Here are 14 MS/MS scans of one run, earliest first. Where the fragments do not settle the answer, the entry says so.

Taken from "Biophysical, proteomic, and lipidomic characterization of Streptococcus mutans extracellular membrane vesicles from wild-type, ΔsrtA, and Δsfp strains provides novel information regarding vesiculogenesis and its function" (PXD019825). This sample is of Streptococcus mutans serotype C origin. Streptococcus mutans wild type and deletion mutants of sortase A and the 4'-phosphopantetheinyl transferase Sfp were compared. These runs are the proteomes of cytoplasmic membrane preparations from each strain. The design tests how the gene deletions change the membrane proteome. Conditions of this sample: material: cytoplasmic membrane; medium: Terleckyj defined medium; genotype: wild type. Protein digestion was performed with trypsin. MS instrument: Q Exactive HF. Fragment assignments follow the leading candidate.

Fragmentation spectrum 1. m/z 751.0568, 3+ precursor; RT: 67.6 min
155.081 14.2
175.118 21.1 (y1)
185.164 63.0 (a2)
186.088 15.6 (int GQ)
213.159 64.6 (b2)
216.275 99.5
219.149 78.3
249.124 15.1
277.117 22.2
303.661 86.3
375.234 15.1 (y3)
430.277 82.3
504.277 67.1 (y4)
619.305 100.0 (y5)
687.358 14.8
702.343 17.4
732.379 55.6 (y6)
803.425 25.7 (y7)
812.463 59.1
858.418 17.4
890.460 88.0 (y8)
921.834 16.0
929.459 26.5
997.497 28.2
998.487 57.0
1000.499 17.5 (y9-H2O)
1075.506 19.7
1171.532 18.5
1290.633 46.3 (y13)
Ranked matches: {"VIVSTYQAVSGAGQSAIN[+0.9840]ETVR": "90%"}

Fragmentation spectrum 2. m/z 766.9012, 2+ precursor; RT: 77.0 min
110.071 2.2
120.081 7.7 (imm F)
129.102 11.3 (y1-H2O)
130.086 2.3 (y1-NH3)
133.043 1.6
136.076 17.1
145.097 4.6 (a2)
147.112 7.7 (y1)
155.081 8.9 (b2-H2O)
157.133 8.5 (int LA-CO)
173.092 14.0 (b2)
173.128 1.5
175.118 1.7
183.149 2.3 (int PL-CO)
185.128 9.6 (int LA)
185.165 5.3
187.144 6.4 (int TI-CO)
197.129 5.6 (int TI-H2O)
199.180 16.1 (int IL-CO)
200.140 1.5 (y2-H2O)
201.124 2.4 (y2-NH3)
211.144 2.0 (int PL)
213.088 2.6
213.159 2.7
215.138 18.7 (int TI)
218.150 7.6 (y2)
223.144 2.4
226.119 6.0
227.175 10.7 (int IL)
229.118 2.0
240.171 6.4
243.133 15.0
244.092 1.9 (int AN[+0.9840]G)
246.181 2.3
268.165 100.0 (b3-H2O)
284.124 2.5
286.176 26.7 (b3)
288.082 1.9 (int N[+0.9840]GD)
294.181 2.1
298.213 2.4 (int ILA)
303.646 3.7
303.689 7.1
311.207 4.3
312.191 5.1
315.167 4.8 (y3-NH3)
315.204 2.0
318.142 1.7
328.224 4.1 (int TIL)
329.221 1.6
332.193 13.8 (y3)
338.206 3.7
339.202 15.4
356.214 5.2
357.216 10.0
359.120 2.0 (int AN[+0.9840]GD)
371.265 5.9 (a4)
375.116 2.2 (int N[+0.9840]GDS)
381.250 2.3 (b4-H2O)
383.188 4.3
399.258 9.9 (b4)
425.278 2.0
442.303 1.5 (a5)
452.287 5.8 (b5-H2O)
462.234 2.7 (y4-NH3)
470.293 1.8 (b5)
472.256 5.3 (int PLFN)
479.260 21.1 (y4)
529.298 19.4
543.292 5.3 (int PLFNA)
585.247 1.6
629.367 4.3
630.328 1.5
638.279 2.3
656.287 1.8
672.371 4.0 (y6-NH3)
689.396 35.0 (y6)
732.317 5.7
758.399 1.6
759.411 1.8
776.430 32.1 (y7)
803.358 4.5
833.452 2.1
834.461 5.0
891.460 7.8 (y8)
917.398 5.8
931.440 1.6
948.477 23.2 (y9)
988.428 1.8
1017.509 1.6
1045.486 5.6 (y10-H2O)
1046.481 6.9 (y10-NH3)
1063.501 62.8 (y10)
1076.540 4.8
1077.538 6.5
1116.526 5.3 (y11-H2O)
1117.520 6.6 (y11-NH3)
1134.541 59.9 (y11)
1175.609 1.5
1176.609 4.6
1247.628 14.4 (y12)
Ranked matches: {"ATILAN[+0.9840]GDSPLFNAK": "99%"}

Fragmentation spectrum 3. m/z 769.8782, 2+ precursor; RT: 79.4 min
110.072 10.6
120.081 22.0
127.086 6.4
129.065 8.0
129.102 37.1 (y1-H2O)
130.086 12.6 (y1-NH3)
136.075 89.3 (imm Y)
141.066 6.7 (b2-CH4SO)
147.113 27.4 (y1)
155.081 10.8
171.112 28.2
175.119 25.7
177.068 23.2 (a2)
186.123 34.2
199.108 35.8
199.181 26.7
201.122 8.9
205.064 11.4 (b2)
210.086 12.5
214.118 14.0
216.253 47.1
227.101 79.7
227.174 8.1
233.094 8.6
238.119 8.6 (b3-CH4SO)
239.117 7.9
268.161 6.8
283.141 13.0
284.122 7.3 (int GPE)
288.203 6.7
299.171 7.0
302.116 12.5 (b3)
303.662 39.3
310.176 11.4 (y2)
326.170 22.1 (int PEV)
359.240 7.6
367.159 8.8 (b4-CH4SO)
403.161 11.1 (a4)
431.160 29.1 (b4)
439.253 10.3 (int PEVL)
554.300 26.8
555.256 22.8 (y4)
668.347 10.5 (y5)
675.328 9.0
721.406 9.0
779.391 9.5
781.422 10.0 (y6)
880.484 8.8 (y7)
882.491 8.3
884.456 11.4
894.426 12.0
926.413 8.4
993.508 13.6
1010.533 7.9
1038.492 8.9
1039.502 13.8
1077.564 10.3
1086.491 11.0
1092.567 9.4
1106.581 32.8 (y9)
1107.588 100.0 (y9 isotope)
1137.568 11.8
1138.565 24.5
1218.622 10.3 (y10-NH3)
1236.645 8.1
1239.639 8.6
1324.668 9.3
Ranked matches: {"M[+15.9949]GPEPEVLINMYK at M+2": "99%"}

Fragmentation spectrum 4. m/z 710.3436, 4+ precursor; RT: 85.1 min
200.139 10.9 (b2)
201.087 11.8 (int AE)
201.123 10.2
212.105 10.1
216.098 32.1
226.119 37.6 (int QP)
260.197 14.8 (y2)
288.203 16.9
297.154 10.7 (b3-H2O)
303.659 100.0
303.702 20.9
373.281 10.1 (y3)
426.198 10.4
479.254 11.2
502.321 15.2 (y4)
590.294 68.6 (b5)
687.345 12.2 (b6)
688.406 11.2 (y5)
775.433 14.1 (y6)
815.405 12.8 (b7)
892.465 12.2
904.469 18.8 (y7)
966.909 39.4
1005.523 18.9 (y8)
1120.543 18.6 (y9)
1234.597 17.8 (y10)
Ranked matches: {"KAN[+0.9840]FQPQAAENYQLNDTESWEIIK": "50%", "KANFQ[+0.9840]PQAAENYQLNDTESWEIIK": "40%"}
The site of the modification is ambiguous.

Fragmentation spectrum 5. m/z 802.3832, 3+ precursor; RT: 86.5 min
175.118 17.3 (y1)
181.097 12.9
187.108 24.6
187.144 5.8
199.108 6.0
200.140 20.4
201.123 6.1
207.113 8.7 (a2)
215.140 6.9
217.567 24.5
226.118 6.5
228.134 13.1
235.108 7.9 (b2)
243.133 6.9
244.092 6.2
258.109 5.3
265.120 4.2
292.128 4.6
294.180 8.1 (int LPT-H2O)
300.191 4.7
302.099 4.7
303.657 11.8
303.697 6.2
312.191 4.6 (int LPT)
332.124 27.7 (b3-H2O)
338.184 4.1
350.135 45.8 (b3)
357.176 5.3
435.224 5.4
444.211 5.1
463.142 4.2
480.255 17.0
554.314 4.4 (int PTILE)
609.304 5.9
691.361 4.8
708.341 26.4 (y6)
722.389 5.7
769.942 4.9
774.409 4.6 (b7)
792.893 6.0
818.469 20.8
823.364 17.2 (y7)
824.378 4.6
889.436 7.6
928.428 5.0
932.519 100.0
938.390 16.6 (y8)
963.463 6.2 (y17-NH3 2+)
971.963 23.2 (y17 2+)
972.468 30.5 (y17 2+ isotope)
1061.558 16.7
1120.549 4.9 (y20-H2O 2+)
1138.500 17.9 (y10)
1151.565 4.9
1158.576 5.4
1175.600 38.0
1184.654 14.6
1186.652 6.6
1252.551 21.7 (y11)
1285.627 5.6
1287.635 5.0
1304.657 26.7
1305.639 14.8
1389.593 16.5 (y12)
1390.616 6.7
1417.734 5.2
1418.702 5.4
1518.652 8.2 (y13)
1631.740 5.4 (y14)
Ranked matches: {"FSDLPTILEHNSIDN[+0.9840]GQNFSR": "98%"}

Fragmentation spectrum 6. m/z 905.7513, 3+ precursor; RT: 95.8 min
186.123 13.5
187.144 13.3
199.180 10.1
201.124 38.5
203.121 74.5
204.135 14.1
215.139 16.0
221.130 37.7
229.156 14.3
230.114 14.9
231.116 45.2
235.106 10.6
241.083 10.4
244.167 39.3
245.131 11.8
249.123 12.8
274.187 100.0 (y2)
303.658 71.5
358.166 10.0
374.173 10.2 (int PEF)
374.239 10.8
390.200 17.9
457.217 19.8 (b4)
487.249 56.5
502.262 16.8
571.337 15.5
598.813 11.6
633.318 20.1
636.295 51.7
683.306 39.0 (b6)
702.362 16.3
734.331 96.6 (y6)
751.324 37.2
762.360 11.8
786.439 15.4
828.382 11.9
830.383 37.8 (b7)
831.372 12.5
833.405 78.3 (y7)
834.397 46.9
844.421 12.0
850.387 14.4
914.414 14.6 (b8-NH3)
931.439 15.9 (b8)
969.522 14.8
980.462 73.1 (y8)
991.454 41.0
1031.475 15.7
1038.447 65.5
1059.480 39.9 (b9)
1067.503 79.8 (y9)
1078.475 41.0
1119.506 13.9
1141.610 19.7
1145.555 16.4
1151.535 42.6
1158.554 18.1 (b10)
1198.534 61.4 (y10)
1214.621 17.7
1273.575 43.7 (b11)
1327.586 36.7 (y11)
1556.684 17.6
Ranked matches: {"GDRQPEFTQVDLEMSFVSEEDVR at M+2": "99%"}

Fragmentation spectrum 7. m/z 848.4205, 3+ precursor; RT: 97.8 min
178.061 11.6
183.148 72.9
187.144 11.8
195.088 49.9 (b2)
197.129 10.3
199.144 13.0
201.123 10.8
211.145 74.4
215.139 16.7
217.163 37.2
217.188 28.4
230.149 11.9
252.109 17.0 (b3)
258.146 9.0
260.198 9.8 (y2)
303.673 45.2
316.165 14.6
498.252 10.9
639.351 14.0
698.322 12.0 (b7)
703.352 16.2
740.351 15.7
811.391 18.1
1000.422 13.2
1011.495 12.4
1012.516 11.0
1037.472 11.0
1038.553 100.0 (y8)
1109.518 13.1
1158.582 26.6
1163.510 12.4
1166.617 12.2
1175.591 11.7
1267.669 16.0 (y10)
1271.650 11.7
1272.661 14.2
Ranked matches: {"GHGFELGADDYLTKPFYLEELK at M+1": "90%"}

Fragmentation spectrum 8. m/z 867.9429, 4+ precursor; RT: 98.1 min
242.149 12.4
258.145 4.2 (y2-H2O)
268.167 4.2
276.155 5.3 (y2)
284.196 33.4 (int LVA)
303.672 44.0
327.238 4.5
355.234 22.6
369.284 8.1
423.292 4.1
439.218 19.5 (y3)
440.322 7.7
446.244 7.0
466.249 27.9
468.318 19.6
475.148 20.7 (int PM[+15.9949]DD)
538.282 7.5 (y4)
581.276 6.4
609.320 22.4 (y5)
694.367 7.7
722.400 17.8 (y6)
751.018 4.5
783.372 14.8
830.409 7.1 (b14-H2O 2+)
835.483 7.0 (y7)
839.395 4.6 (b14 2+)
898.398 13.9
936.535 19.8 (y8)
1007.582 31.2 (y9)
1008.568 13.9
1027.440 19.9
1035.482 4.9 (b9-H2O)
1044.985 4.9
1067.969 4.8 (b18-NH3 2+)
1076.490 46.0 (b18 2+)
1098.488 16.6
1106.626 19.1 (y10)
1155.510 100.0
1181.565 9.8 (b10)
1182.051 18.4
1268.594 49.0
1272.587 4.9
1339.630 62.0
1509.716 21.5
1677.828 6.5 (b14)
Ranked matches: {"EVTLSEHEQKPHYVPM[+15.9949]DDPLVATLLAVYEK at M+1": "90%"}

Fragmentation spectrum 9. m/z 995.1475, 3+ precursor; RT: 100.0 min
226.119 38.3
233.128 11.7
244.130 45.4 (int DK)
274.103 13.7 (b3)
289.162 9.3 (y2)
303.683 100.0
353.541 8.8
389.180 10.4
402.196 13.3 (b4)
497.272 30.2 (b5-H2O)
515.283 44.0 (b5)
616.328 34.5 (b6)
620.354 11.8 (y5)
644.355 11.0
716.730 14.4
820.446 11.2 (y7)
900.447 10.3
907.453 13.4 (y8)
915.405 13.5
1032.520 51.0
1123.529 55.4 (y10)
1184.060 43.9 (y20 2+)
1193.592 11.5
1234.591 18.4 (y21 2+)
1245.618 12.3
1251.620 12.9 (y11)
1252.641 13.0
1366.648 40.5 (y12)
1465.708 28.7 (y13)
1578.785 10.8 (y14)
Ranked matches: {"SADKITPWNFDEIVDKESSAEAFINR at M+1": "98%"}

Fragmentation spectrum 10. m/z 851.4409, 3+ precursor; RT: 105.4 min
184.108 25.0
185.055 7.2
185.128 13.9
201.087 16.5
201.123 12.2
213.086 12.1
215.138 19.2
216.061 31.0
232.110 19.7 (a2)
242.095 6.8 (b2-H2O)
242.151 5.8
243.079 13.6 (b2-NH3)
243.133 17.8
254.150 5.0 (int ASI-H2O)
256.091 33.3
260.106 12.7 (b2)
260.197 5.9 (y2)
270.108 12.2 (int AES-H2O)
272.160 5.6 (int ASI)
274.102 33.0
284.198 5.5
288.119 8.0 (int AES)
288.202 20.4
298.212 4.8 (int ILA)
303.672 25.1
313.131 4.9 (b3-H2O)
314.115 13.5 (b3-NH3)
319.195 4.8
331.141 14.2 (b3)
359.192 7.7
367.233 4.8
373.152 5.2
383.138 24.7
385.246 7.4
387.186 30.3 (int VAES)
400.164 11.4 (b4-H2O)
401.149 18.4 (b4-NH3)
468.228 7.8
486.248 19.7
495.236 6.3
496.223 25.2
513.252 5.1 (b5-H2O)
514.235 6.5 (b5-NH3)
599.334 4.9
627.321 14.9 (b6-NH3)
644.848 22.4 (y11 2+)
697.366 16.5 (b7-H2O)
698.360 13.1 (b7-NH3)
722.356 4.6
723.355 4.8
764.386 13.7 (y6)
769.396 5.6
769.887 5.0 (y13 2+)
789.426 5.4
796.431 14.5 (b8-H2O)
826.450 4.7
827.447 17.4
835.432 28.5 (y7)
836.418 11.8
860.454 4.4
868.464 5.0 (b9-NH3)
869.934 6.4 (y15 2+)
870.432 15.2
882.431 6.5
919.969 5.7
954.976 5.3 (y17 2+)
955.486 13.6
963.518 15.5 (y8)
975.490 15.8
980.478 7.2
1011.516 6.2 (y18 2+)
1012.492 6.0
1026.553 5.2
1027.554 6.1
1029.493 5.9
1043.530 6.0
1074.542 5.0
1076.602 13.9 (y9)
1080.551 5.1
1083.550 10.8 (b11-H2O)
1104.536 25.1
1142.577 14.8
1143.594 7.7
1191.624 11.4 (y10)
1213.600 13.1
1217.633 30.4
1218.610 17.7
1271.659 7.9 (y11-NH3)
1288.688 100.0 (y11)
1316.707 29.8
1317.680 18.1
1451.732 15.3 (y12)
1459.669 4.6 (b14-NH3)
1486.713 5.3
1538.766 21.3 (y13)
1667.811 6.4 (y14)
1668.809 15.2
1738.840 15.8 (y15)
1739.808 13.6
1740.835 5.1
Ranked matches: {"QMASILAVAESYPDLKANQN[+0.9840]FLK": "40%", "QMASILAVAESYPDLKAN[+0.9840]QNFLK": "30%", "QMASILAVAESYPDLKANQ[+0.9840]NFLK": "25%"}
The site of the modification is ambiguous.

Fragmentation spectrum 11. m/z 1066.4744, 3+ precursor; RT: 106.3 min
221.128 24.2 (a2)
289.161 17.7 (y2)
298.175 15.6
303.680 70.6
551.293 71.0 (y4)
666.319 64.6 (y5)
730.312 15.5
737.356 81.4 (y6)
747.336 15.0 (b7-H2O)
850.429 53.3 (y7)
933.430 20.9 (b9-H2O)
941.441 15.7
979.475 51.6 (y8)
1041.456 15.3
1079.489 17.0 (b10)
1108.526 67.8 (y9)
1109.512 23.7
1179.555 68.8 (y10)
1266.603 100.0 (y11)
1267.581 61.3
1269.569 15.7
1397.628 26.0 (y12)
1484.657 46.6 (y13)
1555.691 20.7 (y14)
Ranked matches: {"TFSSDNLSVQQQASM[+15.9949]ASMSAEELADYVNR at M+2": "45%", "TFSSDNLSVQQQ[+0.9840]ASM[+15.9949]ASMSAEELADYVNR at M+1": "20%", "TFSSDNLSVQQ[+0.9840]QASM[+15.9949]ASMSAEELADYVNR at M+1": "20%"}
The extra dalton could be deamidation or an isotope peak.

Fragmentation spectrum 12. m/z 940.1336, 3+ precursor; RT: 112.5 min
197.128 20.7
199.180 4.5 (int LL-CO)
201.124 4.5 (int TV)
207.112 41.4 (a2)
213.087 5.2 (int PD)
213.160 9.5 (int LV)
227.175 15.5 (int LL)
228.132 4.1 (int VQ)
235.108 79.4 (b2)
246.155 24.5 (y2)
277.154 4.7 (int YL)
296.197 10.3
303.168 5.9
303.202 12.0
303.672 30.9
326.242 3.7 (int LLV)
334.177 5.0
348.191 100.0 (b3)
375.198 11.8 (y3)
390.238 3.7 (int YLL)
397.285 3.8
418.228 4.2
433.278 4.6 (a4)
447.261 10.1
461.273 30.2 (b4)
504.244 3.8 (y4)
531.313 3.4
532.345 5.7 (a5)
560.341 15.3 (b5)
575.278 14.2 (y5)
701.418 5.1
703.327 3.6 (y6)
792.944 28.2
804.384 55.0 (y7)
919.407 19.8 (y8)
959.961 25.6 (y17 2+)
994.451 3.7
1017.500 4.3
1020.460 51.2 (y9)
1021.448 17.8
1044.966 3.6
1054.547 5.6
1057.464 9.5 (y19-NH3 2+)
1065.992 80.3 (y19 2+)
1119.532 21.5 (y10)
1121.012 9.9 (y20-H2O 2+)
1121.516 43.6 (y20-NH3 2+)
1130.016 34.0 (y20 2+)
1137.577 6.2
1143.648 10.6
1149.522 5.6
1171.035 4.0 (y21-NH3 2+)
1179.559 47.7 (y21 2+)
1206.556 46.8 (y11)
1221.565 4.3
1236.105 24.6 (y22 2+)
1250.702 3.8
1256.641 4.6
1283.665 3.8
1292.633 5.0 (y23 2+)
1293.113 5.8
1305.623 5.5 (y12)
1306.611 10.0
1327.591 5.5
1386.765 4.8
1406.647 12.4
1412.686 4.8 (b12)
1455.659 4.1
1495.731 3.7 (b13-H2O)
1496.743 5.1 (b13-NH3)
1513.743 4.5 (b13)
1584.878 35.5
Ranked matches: {"AYLLVQPDLTFETVSVTDTQAEEAR with a sodium ion in place of a proton (+21.982 Da) (unlocalised)": "90%"}

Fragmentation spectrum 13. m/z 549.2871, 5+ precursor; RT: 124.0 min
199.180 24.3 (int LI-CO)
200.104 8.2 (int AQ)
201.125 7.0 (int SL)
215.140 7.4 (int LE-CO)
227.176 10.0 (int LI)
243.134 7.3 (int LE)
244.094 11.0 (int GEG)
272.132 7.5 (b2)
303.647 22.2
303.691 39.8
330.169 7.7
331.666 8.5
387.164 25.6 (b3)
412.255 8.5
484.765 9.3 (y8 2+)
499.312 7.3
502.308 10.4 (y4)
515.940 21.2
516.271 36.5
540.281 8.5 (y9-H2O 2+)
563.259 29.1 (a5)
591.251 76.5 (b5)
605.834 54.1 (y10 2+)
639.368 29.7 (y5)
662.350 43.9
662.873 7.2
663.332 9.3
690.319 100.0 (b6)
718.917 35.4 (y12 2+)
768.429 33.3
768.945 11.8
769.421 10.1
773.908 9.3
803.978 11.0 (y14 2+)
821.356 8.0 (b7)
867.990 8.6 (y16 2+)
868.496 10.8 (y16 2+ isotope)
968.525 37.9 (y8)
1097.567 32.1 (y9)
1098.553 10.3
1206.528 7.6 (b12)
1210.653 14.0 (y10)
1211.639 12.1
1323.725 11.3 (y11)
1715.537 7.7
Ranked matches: {"DRN[+0.9840]GFVMGEGAAVLILESLEHAQKR at M+1": "90%"}

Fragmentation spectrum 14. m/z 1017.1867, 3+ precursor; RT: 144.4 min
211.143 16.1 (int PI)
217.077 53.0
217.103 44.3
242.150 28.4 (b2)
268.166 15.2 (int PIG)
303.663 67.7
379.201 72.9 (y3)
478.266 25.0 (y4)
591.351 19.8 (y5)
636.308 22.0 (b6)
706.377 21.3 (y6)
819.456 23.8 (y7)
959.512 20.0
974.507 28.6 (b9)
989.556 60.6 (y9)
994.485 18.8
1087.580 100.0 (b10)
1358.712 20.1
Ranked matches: {"LQAN[+0.9840]AHPIQLPIGAEDDFEGIIDLVTMK": "80%"}